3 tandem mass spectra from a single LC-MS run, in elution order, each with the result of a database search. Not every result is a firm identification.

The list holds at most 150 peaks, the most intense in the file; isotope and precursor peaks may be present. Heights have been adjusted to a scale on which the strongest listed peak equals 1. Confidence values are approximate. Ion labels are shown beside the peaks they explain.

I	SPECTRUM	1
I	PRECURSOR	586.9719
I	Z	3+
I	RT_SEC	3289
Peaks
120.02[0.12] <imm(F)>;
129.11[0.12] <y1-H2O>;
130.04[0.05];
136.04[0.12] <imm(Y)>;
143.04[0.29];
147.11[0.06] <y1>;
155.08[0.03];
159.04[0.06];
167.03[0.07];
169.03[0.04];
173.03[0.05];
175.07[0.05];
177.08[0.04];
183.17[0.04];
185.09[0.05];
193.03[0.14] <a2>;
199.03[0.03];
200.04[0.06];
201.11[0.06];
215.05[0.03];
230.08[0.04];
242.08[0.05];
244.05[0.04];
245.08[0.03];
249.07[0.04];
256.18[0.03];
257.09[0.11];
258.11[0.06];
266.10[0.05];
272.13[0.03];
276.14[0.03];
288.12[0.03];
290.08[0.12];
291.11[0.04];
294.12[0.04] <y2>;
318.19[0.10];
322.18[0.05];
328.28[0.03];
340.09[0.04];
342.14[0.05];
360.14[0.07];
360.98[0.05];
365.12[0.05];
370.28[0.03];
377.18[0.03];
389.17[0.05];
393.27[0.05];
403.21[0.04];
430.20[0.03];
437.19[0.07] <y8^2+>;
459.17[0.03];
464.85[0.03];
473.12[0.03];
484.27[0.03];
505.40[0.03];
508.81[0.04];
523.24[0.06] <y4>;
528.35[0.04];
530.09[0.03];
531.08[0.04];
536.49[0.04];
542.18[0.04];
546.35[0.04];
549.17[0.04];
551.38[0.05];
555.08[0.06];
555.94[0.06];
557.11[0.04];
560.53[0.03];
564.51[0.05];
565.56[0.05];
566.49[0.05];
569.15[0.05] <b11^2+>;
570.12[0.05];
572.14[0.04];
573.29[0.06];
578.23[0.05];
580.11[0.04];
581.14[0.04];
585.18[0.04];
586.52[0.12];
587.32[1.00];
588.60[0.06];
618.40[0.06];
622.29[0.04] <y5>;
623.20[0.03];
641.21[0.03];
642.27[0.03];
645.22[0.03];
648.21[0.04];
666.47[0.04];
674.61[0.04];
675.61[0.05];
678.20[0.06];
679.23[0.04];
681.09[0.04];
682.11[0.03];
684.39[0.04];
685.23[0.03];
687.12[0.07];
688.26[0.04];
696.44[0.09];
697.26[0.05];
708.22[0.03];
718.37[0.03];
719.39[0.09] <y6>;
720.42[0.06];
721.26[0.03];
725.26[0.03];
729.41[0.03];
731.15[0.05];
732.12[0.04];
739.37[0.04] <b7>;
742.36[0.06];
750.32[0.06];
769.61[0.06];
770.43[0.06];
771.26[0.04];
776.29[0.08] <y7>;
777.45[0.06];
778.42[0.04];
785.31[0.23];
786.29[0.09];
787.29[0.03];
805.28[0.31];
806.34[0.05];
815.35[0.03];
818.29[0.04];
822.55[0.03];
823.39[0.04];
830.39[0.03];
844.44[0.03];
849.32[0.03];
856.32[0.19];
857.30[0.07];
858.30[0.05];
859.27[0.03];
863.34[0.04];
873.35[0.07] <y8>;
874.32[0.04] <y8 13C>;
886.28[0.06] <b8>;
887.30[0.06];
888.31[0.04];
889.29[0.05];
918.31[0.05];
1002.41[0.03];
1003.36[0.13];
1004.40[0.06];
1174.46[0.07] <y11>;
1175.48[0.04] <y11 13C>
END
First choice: GYVAH[Carbamidomethyl]PGFPGPVTQFK
How sure: 0.50
Competing matches: [Carbamidomethyl]-GYVAHPGFPGPVTQFK, 0.35
Positional isomers that this scan does not fully resolve.
Organism: Exaiptasia diaphana

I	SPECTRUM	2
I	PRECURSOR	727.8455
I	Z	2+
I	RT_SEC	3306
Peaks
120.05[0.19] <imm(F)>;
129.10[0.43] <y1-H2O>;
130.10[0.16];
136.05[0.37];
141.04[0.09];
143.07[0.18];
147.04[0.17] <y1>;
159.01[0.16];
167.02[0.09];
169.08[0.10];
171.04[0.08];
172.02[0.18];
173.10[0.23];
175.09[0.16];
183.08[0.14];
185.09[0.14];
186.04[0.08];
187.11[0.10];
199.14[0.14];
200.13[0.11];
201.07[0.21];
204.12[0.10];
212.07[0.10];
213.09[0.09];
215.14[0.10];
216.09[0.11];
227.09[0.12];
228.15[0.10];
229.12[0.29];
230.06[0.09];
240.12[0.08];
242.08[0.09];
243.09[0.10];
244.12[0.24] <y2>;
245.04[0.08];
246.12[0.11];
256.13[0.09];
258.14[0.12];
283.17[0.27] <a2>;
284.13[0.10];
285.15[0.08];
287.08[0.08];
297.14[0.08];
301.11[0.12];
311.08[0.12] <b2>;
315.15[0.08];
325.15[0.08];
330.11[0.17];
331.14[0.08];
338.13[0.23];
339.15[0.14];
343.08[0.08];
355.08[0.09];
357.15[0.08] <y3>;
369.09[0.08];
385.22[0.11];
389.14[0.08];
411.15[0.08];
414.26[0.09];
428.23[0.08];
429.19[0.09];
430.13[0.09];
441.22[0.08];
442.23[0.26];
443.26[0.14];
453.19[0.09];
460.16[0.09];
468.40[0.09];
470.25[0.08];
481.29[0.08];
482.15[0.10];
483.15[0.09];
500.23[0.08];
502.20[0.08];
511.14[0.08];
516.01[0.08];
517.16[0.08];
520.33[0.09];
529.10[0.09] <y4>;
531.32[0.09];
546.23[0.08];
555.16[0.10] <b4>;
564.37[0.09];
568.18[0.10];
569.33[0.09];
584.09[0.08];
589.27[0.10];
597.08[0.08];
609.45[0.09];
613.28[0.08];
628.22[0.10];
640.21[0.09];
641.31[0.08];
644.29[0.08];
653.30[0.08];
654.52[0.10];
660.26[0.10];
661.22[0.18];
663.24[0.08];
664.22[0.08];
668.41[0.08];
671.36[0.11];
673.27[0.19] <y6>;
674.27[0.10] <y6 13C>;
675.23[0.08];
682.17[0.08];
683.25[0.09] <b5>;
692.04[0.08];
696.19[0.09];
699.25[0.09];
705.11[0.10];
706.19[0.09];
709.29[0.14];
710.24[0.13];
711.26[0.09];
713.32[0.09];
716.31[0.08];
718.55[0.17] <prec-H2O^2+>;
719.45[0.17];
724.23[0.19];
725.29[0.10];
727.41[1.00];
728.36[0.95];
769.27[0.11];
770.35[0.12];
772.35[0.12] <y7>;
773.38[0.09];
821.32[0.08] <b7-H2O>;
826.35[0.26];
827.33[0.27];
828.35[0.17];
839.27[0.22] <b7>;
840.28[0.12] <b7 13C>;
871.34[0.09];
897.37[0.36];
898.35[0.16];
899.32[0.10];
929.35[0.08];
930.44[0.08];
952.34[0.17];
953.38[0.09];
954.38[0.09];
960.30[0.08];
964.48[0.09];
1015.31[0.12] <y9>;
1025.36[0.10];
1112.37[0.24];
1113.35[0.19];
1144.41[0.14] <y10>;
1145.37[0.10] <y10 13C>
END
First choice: YFEDQVGSD[Carbamidomethyl]LPK
How sure: 0.40
Competing matches: YFEDQVGSDLPK[Carbamidomethyl], 0.10
Positional isomers that this scan does not fully resolve.

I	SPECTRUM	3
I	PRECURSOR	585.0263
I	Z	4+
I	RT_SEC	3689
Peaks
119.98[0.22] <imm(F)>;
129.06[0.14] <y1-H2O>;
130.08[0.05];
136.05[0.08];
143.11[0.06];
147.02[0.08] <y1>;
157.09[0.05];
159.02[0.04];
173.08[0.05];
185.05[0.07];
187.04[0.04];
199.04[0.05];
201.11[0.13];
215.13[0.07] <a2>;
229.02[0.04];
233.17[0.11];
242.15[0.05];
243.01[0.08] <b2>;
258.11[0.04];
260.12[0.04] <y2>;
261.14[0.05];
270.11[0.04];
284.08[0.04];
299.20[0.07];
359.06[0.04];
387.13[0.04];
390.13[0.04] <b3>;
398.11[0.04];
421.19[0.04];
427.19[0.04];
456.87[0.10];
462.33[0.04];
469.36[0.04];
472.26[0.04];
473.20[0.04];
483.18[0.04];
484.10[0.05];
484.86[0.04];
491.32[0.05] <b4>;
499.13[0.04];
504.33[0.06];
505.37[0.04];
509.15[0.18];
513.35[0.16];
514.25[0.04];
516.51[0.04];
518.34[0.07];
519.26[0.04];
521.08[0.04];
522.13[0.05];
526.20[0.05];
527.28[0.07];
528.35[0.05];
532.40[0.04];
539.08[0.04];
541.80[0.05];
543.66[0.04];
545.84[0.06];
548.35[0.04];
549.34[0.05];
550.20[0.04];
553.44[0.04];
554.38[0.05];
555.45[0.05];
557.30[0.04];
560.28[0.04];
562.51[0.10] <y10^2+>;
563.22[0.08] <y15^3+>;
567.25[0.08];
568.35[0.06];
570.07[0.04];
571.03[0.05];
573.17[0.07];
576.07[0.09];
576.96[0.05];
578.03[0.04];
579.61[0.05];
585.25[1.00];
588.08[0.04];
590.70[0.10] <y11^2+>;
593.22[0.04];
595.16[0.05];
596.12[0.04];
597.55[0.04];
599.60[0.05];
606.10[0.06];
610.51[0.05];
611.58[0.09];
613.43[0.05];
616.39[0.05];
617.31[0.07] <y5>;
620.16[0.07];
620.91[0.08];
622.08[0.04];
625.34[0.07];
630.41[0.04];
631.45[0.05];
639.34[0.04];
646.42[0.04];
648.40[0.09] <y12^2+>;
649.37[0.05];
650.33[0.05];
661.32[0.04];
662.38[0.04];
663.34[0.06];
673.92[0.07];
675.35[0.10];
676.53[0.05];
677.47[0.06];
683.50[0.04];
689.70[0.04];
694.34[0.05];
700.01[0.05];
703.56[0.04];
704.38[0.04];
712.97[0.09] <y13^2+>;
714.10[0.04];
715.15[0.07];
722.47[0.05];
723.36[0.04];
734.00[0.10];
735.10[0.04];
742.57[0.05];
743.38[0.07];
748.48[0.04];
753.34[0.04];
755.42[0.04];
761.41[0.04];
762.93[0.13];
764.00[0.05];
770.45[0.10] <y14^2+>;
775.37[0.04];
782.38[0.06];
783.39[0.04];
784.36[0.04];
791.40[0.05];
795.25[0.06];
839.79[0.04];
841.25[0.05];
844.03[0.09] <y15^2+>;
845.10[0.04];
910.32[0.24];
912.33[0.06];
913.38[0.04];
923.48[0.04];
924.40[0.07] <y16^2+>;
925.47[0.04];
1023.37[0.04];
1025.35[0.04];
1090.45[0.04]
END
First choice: [Carbamidomethyl]-NAFTC[Carbamidomethyl]FDEDGAGKIHEEVLK
How sure: 0.80
Competing matches: none

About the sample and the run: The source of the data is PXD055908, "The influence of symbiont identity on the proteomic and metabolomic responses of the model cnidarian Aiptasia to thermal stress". Species of origin: Exaiptasia diaphana. Conditions of this sample: material: host tissue fraction (symbionts removed). Protein cleavage by trypsin. Instrument = Orbitrap Fusion Lumos; fragmentation = HCD. Fragment tolerance: 0.5 m/z.